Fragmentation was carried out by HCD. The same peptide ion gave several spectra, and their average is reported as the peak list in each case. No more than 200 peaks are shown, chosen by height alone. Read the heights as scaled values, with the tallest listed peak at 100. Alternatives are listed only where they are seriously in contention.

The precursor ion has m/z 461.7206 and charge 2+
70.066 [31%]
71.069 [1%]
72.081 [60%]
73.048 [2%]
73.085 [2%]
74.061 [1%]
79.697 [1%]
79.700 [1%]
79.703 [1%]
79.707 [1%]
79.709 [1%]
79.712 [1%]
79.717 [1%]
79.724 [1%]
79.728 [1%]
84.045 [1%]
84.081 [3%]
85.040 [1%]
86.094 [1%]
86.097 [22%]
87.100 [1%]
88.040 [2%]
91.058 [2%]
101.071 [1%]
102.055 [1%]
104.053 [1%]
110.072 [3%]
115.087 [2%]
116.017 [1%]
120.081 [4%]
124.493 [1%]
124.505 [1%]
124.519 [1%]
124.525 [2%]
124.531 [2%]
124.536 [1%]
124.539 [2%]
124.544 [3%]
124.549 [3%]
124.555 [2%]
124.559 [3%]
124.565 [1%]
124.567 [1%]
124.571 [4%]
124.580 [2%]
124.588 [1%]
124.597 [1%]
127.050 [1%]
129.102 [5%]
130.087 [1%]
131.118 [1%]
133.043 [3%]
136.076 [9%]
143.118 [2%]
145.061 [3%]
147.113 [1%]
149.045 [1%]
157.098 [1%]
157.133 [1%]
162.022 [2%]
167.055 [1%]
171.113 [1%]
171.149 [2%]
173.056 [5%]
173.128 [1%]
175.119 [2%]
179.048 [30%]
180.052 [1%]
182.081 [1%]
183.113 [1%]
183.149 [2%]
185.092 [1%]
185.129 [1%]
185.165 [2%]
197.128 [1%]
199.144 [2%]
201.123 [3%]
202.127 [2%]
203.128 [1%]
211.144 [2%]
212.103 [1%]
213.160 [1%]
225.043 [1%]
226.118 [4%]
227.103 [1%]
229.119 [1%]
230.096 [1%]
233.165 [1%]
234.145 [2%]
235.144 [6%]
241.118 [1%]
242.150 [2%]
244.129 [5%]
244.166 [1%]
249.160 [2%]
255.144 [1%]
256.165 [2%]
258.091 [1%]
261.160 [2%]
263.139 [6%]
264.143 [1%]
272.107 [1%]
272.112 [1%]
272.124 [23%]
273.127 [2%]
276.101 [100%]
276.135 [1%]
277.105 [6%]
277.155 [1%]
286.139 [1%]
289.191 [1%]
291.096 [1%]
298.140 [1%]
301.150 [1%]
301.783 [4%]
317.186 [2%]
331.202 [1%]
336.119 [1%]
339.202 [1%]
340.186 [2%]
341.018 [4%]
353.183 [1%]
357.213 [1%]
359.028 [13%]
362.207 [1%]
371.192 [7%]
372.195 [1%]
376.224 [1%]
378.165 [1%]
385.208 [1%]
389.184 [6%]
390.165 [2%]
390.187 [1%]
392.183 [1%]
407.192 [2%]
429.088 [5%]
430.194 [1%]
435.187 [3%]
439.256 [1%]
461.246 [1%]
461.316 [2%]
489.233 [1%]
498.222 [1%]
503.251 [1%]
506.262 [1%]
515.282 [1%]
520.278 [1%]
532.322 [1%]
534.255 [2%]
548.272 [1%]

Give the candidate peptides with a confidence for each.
{"DGVVYLPC[+57.0215]": "99%"}

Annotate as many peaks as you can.
- y2, 276.101
- imm(V), 72.081
- imm(P), 70.066
- y1, 179.048
- b3, 272.124
- imm(L/I), 86.097
- imm(Y), 136.076
- b4, 371.192
- int(VY), 263.139
- y2 13C, 277.105
- int(VY-CO), 235.144
- y3, 389.184
- int(GV-CO), 129.102
- a3, 244.129
- b2, 173.056
- a2, 145.061
- imm(C(cam)), 133.043
- a1, 88.040
- int(GVV), 256.165
- imm(V) 13C, 73.085
- int(LP), 211.144
- int(YL-CO), 249.160
- int(VV-CO), 171.149
- int(LP-CO), 183.149
- b5, 534.255
- int(VV), 199.144
- b3 13C, 273.127
- imm(L/I) 13C, 87.100
- a5, 506.262
- int(GV), 157.098
- int(VVY), 362.207
- imm(P) 13C, 71.069
- b4 13C, 372.195
- int(YL), 277.155
- int(VYL), 376.224
- y1 13C, 180.052
- b4-H2O, 353.183
- y3 13C, 390.187
- int(VY) 13C, 264.143
- y2-H2O, 258.091

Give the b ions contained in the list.
b2, b3, b4 and b5.

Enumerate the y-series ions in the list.
y1, y2 and y3.

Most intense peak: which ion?
The peak at m/z 276.101 is the ion y2, which here means the last 2 residues (PC), charge 1+.

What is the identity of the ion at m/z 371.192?
You are looking at b4 at m/z 371.192, which corresponds to the first 4 residues (DGVV), charge 1+.